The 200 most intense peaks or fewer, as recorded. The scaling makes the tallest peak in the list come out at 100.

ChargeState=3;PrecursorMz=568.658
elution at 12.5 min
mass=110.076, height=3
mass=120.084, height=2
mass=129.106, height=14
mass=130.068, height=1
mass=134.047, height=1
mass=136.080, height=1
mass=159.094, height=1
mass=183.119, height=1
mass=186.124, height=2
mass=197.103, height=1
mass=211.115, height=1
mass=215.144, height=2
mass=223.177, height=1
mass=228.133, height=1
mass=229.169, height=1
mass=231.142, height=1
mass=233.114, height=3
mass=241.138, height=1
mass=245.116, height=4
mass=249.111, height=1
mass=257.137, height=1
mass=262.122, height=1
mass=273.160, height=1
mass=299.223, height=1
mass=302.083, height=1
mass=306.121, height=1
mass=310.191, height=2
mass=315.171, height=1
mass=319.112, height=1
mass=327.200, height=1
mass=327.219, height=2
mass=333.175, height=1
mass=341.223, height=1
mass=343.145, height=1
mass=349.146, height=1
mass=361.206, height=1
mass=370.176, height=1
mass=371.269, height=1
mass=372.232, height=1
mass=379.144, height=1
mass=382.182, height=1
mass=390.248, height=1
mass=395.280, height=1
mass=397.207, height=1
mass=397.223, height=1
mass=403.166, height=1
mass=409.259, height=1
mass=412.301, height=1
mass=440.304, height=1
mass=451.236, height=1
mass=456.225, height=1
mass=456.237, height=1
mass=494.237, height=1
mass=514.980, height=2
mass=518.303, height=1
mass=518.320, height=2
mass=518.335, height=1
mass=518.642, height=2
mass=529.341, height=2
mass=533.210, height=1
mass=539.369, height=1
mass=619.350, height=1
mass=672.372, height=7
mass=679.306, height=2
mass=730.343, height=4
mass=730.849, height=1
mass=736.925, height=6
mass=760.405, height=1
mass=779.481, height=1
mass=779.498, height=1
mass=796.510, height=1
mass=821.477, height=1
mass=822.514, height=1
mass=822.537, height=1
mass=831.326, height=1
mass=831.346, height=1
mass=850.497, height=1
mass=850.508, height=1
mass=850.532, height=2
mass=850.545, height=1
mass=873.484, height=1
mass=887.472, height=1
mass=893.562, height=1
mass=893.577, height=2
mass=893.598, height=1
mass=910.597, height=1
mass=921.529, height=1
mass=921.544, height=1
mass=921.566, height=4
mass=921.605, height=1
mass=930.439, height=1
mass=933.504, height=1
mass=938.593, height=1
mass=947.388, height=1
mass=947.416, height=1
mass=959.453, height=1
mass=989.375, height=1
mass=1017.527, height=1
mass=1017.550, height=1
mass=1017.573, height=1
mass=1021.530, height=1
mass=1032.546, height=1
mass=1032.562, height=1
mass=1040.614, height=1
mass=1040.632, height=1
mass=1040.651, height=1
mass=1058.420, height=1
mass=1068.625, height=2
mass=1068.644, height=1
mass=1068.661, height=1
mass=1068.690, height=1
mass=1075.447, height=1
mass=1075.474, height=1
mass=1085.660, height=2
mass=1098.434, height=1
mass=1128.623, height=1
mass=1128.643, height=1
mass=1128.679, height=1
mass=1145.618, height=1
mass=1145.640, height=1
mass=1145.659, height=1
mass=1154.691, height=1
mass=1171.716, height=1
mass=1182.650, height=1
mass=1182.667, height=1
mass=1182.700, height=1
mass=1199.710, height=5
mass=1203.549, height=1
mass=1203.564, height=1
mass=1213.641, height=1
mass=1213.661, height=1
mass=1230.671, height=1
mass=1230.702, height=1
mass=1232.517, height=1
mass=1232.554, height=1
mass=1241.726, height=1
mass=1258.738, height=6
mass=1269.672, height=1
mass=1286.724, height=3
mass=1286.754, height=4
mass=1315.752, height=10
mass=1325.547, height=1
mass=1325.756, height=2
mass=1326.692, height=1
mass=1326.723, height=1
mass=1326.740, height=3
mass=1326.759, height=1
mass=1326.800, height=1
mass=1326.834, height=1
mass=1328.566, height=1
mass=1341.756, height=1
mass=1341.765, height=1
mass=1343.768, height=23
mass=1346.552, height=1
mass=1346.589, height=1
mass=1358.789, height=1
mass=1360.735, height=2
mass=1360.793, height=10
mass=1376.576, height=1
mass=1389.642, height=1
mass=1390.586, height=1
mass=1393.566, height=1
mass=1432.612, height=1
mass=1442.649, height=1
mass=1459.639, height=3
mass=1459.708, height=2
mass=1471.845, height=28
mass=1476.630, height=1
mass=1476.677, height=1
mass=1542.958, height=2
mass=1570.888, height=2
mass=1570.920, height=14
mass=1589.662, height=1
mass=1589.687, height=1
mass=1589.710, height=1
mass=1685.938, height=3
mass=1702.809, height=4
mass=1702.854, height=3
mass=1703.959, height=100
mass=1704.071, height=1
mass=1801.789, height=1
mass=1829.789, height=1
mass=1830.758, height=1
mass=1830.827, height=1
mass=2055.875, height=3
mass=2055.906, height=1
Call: IGRLVTRAAFNSGKVD
Certainty: almost certain
Formula: C74H126N24O22
Explained intensity: 59%
Bond coverage: 11 of 15
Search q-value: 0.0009
Species: Homo sapiens
Stretches of unproven order: I1-R3, T6-R7
What each peak is:
m/z 120.084: imm(F)
m/z 134.047: y1
m/z 233.114: y2
m/z 273.160: internal SGK
m/z 299.223: a3
m/z 310.191: b3-NH3
m/z 327.219: b3
m/z 349.146: internal FNS
m/z 361.206: y3
m/z 390.248: b7-NH3^2+
m/z 412.301: a4
m/z 440.304: b4
m/z 539.369: b5
m/z 672.372: b13^2+
m/z 779.481: b7-NH3
m/z 796.510: b7
m/z 850.532: b8-NH3
m/z 910.597: a9
m/z 921.566: b9-NH3
m/z 938.593: b9
m/z 1068.625: b10-NH3
m/z 1085.660: b10
m/z 1171.716: a11
m/z 1182.667: b11-NH3
m/z 1199.710: b11
m/z 1258.738: a12
m/z 1269.672: b12-NH3
m/z 1286.724: b12
m/z 1315.752: a13
m/z 1325.756: b13-H2O
m/z 1326.740: b13-NH3
m/z 1343.768: b13
m/z 1360.735: y13-NH3
m/z 1471.845: b14
m/z 1570.920: b15
m/z 1703.959: precursor

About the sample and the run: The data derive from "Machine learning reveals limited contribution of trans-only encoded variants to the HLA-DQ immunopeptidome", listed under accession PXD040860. Derived from Homo sapiens. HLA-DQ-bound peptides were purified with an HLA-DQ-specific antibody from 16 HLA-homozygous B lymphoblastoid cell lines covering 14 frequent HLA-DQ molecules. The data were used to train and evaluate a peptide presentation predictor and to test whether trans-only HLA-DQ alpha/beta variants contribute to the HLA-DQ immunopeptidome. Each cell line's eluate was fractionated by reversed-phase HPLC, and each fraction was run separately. Conditions of this sample: run type: fraction series; strain: IHW09100; material: HLA-homozygous B lymphoblastoid cells; medium: RPMI with 15% fetal bovine serum and sodium pyruvate; extract: HLA-DQ-bound peptides (SPVL3 antibody affinity eluate); fraction: RP-HPLC fraction 19. Protease digestion: not performed. The spectra were recorded on TripleTOF 5600.